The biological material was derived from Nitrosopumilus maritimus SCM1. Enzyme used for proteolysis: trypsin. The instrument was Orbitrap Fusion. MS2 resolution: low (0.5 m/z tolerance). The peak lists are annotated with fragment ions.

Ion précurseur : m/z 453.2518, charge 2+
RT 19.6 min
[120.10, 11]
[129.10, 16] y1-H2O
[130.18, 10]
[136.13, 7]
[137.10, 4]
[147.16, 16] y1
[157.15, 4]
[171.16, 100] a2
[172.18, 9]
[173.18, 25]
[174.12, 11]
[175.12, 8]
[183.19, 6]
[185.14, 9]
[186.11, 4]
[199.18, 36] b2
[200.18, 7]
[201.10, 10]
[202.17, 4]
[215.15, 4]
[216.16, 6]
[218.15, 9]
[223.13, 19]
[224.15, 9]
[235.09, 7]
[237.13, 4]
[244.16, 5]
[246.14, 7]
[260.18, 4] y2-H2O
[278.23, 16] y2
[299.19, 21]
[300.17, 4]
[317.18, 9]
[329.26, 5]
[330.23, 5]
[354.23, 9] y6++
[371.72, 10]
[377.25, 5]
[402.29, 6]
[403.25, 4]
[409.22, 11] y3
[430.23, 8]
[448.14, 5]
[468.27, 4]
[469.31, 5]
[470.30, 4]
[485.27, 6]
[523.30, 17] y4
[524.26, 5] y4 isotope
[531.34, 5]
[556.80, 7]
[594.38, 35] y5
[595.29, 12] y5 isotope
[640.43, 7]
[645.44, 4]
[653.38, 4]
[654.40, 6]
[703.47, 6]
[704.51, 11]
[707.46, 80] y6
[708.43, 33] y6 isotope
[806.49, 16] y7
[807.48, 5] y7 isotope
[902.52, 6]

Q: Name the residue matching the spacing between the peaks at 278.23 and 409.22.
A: The observed gap, 130.99, agrees with the residue mass of methionine (M), 131.04.

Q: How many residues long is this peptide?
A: Residues: 8.

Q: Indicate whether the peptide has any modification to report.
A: None to report.

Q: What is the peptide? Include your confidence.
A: VVIANMMK [99%]

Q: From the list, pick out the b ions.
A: b2.

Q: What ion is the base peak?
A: The peak at m/z 171.16 is a2: the first 2 residues (VV), charge 1+, minus CO.